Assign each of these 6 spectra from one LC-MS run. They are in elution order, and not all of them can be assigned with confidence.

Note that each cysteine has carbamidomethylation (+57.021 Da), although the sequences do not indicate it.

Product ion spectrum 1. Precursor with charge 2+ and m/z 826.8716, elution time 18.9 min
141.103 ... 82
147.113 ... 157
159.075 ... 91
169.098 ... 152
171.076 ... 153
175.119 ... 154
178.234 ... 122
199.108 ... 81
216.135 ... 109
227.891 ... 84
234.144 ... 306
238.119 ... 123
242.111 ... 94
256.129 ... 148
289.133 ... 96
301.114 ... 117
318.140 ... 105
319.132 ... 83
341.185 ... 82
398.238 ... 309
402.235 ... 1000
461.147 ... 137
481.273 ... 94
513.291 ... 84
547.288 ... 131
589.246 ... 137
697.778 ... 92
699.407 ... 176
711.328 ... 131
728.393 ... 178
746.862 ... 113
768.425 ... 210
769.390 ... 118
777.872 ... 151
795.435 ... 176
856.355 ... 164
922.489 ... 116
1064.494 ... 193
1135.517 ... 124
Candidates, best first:
#1 AGGDCKPTS[Phospho]PSLPASK, 0.95
Mass error: +0.6 ppm
Fragment matches: 141.103 [int(PA-28)], 147.113 [y_1], 159.075 [int(AS)], 169.098 [int(PA)], 199.108 [int(PT)], 216.135 [y_2-18], 234.144 [y_2], 238.119 [int(PAS-18)], 256.129 [int(PAS)], 289.133 [int(CK)], 301.114 [b_4], 402.235 [y_4], 461.147 [b_5], 589.246 [b_6], 699.407 [y_7], 768.425 [y_8-98], 777.872 [precursor-98^2], 856.355 [b_9-98], 1064.494 [y_10]

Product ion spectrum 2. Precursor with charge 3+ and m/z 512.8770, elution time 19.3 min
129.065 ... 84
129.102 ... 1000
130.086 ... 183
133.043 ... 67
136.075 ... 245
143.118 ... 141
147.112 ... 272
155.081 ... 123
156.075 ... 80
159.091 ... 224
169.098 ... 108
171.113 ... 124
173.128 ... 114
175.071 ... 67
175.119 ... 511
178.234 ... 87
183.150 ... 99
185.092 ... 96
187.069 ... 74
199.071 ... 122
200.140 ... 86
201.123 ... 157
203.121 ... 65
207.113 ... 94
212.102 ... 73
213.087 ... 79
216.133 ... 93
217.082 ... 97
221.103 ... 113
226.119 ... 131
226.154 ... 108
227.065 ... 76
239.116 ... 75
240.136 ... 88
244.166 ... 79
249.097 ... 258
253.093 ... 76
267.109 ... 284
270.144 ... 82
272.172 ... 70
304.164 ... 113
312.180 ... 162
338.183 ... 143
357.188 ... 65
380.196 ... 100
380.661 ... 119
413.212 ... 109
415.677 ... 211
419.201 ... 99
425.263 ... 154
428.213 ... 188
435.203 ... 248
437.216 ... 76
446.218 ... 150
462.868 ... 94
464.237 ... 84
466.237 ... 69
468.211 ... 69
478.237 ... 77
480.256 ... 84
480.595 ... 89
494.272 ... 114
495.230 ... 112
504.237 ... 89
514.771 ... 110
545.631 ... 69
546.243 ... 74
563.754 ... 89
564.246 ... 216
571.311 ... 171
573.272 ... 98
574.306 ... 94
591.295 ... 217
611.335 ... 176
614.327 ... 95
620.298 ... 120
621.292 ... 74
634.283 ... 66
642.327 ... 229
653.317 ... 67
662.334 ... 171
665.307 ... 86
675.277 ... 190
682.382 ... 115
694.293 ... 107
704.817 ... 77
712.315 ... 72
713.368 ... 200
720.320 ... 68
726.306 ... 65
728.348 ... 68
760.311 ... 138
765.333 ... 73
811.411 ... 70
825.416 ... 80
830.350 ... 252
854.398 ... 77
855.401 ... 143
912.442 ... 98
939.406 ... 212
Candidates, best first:
#1 EHLGPGS[Phospho]SQEMER, 0.55
#2 EHLGPGSS[Phospho]QEMER, 0.45
Source protein: Secretogranin-2 (Scg2, Q03517)
Fragment matches under the best match: 175.119 [y_1], 239.116 [a_2], 249.097 [b_2-18], 267.109 [b_2], 304.164 [y_2], 380.196 [b_3], 419.201 [b_4-18], 435.203 [y_3], 437.216 [b_4], 546.243 [y_4-18], 564.246 [y_4], 573.272 [b_6-18], 591.295 [b_6], 675.277 [y_5-17]

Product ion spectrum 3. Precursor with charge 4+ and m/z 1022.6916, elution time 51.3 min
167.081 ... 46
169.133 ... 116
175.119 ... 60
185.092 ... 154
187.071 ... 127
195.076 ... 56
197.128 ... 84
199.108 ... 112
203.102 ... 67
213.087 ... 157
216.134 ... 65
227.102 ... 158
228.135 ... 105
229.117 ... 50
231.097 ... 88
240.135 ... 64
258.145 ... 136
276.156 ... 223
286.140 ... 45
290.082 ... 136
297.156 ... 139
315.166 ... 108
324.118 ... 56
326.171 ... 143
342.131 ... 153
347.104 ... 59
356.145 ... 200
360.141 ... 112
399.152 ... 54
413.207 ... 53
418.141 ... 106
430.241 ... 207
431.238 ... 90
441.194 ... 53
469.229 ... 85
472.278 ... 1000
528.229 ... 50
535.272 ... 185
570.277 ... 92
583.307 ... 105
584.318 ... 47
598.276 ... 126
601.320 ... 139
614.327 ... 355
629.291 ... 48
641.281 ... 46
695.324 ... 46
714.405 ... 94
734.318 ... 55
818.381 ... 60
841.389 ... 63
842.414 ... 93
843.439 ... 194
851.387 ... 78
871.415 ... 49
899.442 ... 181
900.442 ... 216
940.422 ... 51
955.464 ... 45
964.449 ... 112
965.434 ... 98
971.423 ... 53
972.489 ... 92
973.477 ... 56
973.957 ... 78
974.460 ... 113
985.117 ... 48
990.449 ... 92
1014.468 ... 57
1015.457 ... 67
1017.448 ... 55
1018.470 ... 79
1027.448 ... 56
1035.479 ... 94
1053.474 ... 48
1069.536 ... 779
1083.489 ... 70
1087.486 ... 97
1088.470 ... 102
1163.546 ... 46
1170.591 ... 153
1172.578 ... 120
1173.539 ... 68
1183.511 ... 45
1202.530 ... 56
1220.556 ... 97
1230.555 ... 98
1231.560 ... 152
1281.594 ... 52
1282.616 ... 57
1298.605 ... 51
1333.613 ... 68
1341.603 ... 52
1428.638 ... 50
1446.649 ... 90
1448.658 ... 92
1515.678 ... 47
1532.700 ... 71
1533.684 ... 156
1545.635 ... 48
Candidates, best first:
#1 ETEVSKGSAES[Phospho]PDEGITTTEGEGECEQTPEELEPVEK, 0.60
#2 ETEVSKGSAESPDEGIT[Phospho]TTEGEGECEQTPEELEPVEK, 0.10
#3 ETEVSKGSAESPDEGITT[Phospho]TEGEGECEQTPEELEPVEK, 0.05
#4 ETEVSKGSAESPDEGITTT[Phospho]EGEGECEQTPEELEPVEK, 0.05
#5 something else, 0.20
Source protein: Microtubule-associated protein 1B (Map1b, P14873)
Fragment matches under the best match: 203.102 [a_2], 213.087 [b_2-18], 231.097 [b_2], 258.145 [y_2-18], 276.156 [y_2], 326.171 [int(EPV)], 342.131 [b_3-18], 347.104 [int(GEC)], 356.145 [int(PEE)], 360.141 [b_3], 399.152 [int(PDEG)], 418.141 [int(CEQ)], 441.194 [b_4-18], 469.229 [int(PEEL)], 472.278 [y_4], 528.229 [b_5-18], 535.272 [y_9^2], 583.307 [y_5-18], 598.276 [int(PEELE)], 601.320 [y_5], 695.324 [int(PEELEP)], 714.405 [y_6], 843.439 [y_7], 871.415 [b_9-18], 955.464 [y_8-17], 971.423 [y_17-18^2], 972.489 [y_8], 1018.470 [b_10], 1069.536 [y_9], 1087.486 [b_11-98], 1170.591 [y_10]

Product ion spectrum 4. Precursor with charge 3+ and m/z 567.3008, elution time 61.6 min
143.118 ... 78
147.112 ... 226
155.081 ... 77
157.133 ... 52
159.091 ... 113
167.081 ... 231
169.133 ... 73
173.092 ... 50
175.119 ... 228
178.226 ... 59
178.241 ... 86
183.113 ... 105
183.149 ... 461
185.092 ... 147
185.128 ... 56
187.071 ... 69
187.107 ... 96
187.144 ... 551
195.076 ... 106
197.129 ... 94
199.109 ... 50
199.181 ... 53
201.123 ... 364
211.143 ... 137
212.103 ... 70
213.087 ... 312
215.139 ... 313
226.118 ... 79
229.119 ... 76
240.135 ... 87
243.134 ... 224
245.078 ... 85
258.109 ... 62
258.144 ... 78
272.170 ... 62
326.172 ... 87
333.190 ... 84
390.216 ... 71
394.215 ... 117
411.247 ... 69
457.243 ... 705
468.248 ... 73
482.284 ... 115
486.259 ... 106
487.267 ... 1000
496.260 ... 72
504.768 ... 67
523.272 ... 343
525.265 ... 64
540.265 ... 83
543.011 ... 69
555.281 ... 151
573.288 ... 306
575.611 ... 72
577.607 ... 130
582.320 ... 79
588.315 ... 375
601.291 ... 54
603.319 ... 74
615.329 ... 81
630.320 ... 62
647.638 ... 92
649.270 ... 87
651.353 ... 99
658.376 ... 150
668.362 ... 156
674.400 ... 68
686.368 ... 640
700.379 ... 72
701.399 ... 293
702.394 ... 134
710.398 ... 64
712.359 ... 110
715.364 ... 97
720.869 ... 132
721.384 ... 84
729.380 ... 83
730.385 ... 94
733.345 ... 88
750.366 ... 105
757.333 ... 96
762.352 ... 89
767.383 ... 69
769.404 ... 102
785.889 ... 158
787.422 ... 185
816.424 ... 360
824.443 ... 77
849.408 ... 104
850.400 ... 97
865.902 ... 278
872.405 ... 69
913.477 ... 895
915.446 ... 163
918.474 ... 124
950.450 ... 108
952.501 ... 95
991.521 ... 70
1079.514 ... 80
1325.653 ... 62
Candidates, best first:
#1 KELDSITPDITPGWK, 0.99
Mass error: -1.3 ppm; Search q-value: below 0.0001; Source protein: MICOS complex subunit Mic60 (Immt, Q8CAQ8)
Fragment matches: 147.112 [y_1], 159.091 [imm. W], 240.135 [b_2-18], 258.144 [b_2], 326.172 [int(PDI)], 333.190 [y_2], 390.216 [y_3], 394.215 [b_7^2], 457.243 [y_8^2], 468.248 [b_4-18], 486.259 [b_4], 487.267 [y_4], 555.281 [b_5-18], 573.288 [b_5], 588.315 [y_5], 658.376 [a_6], 668.362 [b_6-18], 686.368 [b_6], 701.399 [y_6], 769.404 [b_7-18], 787.422 [b_7], 816.424 [y_7], 913.477 [y_8]

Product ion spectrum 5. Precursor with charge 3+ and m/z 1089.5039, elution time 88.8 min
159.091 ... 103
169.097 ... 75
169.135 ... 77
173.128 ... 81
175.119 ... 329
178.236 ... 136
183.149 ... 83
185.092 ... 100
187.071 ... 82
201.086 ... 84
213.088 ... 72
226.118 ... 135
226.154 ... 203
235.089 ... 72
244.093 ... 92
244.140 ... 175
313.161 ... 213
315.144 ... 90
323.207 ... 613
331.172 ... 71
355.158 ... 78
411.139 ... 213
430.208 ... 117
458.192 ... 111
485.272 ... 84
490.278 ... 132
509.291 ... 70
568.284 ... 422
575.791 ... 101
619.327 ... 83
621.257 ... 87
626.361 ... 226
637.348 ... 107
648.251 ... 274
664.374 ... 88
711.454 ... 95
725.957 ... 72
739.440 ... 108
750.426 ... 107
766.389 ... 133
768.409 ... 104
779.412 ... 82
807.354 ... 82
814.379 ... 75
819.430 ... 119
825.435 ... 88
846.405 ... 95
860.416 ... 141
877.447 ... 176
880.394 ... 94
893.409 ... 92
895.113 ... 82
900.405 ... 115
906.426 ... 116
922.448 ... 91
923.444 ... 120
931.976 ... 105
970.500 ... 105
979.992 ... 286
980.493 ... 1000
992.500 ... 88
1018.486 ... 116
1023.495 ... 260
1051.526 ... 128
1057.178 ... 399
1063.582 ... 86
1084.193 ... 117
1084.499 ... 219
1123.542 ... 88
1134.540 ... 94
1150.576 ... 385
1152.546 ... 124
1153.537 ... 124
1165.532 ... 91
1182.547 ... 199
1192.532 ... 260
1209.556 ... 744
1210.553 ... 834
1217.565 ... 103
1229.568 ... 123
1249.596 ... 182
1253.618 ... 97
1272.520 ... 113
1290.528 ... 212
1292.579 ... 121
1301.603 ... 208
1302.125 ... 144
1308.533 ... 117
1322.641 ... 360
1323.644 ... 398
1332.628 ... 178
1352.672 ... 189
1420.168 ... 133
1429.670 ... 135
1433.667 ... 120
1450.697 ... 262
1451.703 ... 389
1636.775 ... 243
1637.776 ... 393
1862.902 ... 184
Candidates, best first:
#1 SRS[Phospho]PGTPAGEGSGSPPKWQIGEQEFEALMR, 0.70
#2 SRSPGT[Phospho]PAGEGSGSPPKWQIGEQEFEALMR, 0.15
#3 S[Phospho]RSPGTPAGEGSGSPPKWQIGEQEFEALMR, 0.05
#4 SRSPGTPAGEGSGS[Phospho]PPKWQIGEQEFEALMR, 0.05
Source protein: Alpha-adducin (Add1, Q9QYC0)
Fragment matches under the best match: 159.091 [imm. W], 169.097 [int(PA)], 175.119 [y_1], 185.092 [int(SP)], 187.071 [int(GE)], 201.086 [int(EA)], 226.118 [int(PAG)], 226.154 [int(PK)], 244.093 [int(GEG)], 244.140 [b_2], 313.161 [b_3-98], 315.144 [int(WQ)], 323.207 [int(PPK)], 411.139 [b_3], 490.278 [y_4], 568.284 [b_6-98], 619.327 [y_5], 637.348 [int(PPKWQ)], 648.251 [b_6-18], 750.426 [int(PPKWQI)], 766.389 [y_6], 807.354 [b_17-17^2], 979.992 [y_16^2], 980.493 [b_20-98^2], 1023.495 [y_8], 1152.546 [y_9], 1192.532 [y_10-17], 1209.556 [y_10], 1210.553 [b_14-98], 1308.533 [b_14], 1322.641 [y_11], 1323.644 [y_11 M+1], 1420.168 [y_27-17^2], 1433.667 [y_12-17], 1450.697 [y_12], 1451.703 [y_12 M+1], 1636.775 [y_13], 1637.776 [y_13 M+1]

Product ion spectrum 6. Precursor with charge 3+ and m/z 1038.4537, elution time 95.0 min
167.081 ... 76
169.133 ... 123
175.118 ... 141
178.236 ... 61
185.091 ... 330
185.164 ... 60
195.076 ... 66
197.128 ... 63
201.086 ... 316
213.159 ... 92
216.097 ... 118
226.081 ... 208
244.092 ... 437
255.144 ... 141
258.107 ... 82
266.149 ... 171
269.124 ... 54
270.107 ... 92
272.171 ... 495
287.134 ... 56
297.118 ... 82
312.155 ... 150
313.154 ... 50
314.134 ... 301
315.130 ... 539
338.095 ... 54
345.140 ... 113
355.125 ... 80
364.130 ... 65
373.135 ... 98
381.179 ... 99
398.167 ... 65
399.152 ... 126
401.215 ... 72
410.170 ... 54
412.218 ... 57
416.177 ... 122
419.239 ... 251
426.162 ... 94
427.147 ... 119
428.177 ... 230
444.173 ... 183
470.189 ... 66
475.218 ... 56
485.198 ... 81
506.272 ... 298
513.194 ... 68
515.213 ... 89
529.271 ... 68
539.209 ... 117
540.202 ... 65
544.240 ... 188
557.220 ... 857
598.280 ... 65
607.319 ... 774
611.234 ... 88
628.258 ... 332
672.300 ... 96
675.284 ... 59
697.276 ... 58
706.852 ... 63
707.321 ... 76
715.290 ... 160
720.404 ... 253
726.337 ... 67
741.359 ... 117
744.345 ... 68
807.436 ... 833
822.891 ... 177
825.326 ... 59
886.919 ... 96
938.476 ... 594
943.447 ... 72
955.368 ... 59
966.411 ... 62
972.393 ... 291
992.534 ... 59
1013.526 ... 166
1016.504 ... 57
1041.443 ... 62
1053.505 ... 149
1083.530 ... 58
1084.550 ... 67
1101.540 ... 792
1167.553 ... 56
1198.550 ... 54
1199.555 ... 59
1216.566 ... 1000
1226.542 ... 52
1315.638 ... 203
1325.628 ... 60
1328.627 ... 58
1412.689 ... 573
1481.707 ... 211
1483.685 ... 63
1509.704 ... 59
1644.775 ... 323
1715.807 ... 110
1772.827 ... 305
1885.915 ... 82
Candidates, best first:
#1 [Acetyl]-AAENEASQESALGAYS[Phospho]PVDYMSITSFPR, 0.99
Mass error: +0.6 ppm; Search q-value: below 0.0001; Source protein: Glutathione hydrolase 7 (Ggt7, Q99JP7)
Fragment matches: 167.081 [b_2-18], 169.133 [int(PV-28)], 175.118 [y_1], 185.091 [b_2], 197.128 [int(PV)], 201.086 [int(AE)], 216.097 [int(SQ)], 226.081 [int(EN-18)], 244.092 [int(EN)], 255.144 [y_2-17], 258.107 [int(QE)], 269.124 [int(ASQ-18)], 272.171 [y_2], 287.134 [int(ASQ)], 297.118 [int(AEN-18)], 312.155 [int(PVD)], 314.134 [b_3], 315.130 [int(AEN)], 345.140 [int(SQE)], 355.125 [int(ENE-18)], 373.135 [int(ENE)], 410.170 [b_4-18], 416.177 [int(EASQ)], 419.239 [y_3], 428.177 [b_4], 444.173 [int(AENE)], 475.218 [int(PVDY)], 506.272 [y_4], 539.209 [b_5-18], 557.220 [b_5], 607.319 [y_5], 611.234 [b_6-17], 628.258 [b_6], 697.276 [b_7-18], 706.852 [y_12^2], 715.290 [b_7], 720.404 [y_6], 741.359 [y_13-98^2], 807.436 [y_7], 822.891 [y_14-98^2], 886.919 [y_16-98^2], 938.476 [y_8], 955.368 [b_9-17], 972.393 [b_9], 1083.530 [y_9-18], 1101.540 [y_9], 1198.550 [y_10-18], 1199.555 [y_10-18 M+1], 1216.566 [y_10], 1315.638 [y_11], 1412.689 [y_12], 1481.707 [y_13-98], 1644.775 [y_14-98], 1715.807 [y_15-98], 1772.827 [y_16-98], 1885.915 [y_17-98]

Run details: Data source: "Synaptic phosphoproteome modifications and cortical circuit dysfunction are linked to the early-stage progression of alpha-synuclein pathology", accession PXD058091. In terms of species, the sample is from Mus musculus. Sample details: strain: C57; material: sensorimotor cortex homogenate; treatment: alpha-synuclein preformed fibrils; time: 3 months post-injection; extract: phosphopeptide enrichment (PolyMAC). For digestion, trypsin was used. Spectra were acquired by HCD fragmentation; the instrument was Orbitrap Fusion Lumos.